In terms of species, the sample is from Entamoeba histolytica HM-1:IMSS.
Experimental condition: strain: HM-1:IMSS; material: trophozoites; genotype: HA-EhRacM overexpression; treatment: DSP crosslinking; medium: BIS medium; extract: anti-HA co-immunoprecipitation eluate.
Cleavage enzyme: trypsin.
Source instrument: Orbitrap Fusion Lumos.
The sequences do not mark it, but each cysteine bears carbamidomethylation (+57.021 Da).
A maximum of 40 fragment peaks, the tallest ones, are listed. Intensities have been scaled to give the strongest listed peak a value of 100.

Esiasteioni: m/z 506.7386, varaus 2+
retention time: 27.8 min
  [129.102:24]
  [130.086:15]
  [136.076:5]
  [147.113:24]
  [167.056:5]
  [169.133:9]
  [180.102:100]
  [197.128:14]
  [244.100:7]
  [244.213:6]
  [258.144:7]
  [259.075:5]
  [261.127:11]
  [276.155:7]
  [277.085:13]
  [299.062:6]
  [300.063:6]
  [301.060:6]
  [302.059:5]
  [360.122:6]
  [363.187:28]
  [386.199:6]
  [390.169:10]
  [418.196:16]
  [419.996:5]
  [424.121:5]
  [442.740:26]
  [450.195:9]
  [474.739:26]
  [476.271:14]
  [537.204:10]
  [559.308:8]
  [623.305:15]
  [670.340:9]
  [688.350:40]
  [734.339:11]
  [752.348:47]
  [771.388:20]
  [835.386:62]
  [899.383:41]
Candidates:
* IM(ox)EM(ox)ISEK [confident, 99%]
Modified residues: oxidation on M2 and oxidation on M4; Share of listed intensity explained: 64%; Backbone bonds with an ion: 7 of 7; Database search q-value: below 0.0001; Protein: Tubulin gamma chain (G-TUB, P54401); Location: 150-157; Measured neutral mass: 1011.463 Da
Peak annotations:
  835.39 y7-CH4SO
  752.35 y6
  899.38 y7
  688.35 y6-CH4SO
  363.19 y3
  474.74 p-CH4SO^2
  129.10 y1-H2O
  147.11 y1
  418.20 y7-CH4SO^2
  623.31 y5
  130.09 y1-NH3
  476.27 y4
  197.13 b2-CH4SO
  734.34 y6-H2O
  261.13 b2
  537.20 b4
  390.17 b3
  450.20 y7^2
  559.31 y5-CH4SO
  276.16 y2
  258.14 y2-H2O
  424.12 M(ox)EM(ox) internal